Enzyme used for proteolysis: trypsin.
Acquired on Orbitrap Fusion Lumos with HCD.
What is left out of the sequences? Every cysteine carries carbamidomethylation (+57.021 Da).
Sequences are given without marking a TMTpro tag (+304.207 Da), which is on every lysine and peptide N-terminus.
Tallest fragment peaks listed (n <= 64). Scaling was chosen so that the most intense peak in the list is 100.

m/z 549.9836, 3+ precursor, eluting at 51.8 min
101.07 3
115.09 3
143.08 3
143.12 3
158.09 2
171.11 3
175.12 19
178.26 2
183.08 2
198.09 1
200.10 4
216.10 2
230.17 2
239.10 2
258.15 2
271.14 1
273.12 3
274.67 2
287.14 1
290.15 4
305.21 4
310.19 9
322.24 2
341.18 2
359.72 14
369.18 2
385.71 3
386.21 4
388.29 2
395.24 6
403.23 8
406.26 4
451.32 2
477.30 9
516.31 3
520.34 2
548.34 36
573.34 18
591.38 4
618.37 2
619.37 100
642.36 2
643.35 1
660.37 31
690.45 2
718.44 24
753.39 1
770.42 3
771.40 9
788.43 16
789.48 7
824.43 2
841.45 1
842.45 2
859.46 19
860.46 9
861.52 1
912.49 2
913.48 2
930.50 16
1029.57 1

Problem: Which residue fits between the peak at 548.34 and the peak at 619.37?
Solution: Spacing 71.03 -> alanine (A), residue mass 71.04.

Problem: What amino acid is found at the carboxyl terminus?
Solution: Residue: arginine (R).

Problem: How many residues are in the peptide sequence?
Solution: Residues: 14.

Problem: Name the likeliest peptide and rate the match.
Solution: {"TAAAVAAQSGILDR": "99%"}

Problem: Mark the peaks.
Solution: 101.07 (imm Q), 115.09 (internal-AA-CO), 143.08 (internal-AA), 143.12 (internal-AV-CO), 158.09 (y1-NH3), 171.11 (internal-AV), 175.12 (y1), 198.09 (internal-QS-H2O), 200.10 (internal-AQ), 216.10 (internal-QS), 258.15 (internal-SGI), 271.14 (internal-AAQ), 273.12 (y2-NH3), 287.14 (internal-AQS), 290.15 (y2), 305.21 (tag ion), 385.71 (y7-H2O 2+), 386.21 (y3-NH3), 403.23 (y3), 406.26 (b1), 477.30 (b2), 516.31 (y4), 520.34 (a3), 548.34 (b3), 573.34 (y5), 591.38 (a4), 619.37 (b4), 642.36 (y6-H2O), 660.37 (y6), 690.45 (a5), 718.44 (b5), 770.42 (y7-H2O), 771.40 (y7-NH3), 788.43 (y7), 789.48 (b6), 841.45 (y8-H2O), 859.46 (y8), 912.49 (y9-H2O), 913.48 (y9-NH3), 930.50 (y9), 1029.57 (y10)

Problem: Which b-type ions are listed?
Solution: b1, b2, b3, b4, b5 and b6.

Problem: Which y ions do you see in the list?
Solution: y1, y2, y3, y4, y5, y6, y7, y8, y9 and y10.

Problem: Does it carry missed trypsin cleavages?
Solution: Missed sites: 0.